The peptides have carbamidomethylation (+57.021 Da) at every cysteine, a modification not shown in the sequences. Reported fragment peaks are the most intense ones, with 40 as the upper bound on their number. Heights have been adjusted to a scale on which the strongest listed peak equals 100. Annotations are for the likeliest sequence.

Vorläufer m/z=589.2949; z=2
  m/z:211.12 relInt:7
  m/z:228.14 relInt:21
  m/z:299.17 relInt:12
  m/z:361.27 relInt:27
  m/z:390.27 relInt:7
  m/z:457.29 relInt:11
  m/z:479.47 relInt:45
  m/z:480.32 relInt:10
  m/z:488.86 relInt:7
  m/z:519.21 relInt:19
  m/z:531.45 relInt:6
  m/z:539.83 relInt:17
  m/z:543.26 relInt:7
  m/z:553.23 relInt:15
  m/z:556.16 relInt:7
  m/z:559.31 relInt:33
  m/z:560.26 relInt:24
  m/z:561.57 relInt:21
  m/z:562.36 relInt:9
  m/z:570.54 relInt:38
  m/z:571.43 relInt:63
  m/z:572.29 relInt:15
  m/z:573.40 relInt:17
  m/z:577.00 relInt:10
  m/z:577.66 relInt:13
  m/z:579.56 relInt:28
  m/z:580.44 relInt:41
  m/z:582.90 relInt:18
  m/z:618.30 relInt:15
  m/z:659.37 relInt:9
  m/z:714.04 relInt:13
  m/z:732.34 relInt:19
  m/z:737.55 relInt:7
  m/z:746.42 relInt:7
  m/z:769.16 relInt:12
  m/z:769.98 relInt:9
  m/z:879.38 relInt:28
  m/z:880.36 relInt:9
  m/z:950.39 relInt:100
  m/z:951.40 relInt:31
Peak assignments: 211.12 = b2-NH3+ | 228.14 = b2+ | 299.17 = b3+ | 390.27 = y3+ | 519.21 = y4+ | 539.83 = y9++ | 543.26 = b5-NH3+ | 580.44 = parent-H2O++ | 618.30 = y5+ | 659.37 = b6+ | 732.34 = y6+ | 879.38 = y7+ | 880.36 = y7+ M+1 | 950.39 = y8+ | 951.40 = y8+ M+1
Peptide call: VQAFNVENEK (confidence 99%)
Chemical formula: C51H80N14O18
Calculated mass: 1176.5775 Da
Mass error: -1.9 ppm
Matched intensity: 42%
Cleavages seen: 7 of 9
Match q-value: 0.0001
Order not shown by the fragments: N8-K10

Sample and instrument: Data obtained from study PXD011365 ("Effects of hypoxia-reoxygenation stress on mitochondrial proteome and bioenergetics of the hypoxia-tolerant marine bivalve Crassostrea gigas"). The sample originates from Magallana gigas. Experimental condition: material: gill mitochondria; extract: phosphoprotein-enriched mitochondrial proteins. Proteolysis was carried out with trypsin. Low-resolution MS/MS; allow 0.5 m/z on fragment masses.